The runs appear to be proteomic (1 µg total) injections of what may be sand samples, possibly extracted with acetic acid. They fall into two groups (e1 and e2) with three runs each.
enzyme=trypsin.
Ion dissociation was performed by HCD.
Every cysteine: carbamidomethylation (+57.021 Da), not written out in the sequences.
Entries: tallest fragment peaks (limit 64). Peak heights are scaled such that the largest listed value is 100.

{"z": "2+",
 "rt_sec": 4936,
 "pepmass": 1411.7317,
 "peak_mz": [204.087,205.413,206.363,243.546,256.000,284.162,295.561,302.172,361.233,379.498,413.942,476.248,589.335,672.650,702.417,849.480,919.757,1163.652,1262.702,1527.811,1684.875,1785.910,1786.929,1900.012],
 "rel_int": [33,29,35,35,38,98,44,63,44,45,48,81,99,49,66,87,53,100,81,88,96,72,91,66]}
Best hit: STLIYDGSSLTSATYVSNLFLLNQSK 0.90
Molecular formula: C126H200N30O43 | Theoretical neutral mass: 2821.4386 Da | Mass error: +3.6 ppm | Share of listed intensity explained: 55% | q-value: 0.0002 | Neutral mass: 2821.449 Da
Marked peaks:
284.162 → b3-H2O
302.172 → b3
476.248 → y4
589.335 → y5
702.417 → y6
849.480 → y7
1163.652 → y10
1262.702 → y11
1684.875 → y15
1785.910 → y16